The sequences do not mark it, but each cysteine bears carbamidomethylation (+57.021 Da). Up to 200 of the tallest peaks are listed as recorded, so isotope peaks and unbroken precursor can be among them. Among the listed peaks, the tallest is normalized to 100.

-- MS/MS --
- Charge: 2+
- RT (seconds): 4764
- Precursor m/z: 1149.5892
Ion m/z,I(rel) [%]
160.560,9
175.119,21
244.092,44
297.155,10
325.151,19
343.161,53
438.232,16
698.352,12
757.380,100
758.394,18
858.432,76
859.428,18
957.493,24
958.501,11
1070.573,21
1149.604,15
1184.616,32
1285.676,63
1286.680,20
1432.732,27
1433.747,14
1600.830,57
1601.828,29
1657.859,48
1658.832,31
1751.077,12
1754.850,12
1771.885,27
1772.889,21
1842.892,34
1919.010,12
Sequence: ENVLANGPAFTNLVTPENLER
Estimated confidence: almost certain, 99%
Other contenders: none in contention
Modifications: none; Molecular formula: C100H160N28O34; Theoretical neutral mass: 2297.1652 Da; Error: -0.6 ppm; Observed mass: 2297.164 Da
Peaks accounted for: 175.119 (y1+), 244.092 (b2+), 325.151 (b3-H2O+), 343.161 (b3+), 438.232 (b4-H2O+), 698.352 (b7+), 757.380 (y6+), 858.432 (y7+), 859.428 (y7+ M+1), 957.493 (y8+), 958.501 (y8+ M+1), 1070.573 (y9+), 1184.616 (y10+), 1285.676 (y11+), 1286.680 (y11+ M+1), 1432.732 (y12+), 1433.747 (y12+ M+1), 1600.830 (y14+), 1601.828 (y14+ M+1), 1657.859 (y15+), 1754.850 (y16-NH3+), 1771.885 (y16+), 1772.889 (y16+ M+1)

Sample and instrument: The sample under study is from Aspergillus brasiliensis CBS 101740. Sample conditions: strain: CBS 101740; material: conidia; treatment: pulsed light; dose: 1.24 J/cm2. Proteins were subjected to digestion with trypsin. The peptides were measured on Q Exactive HF.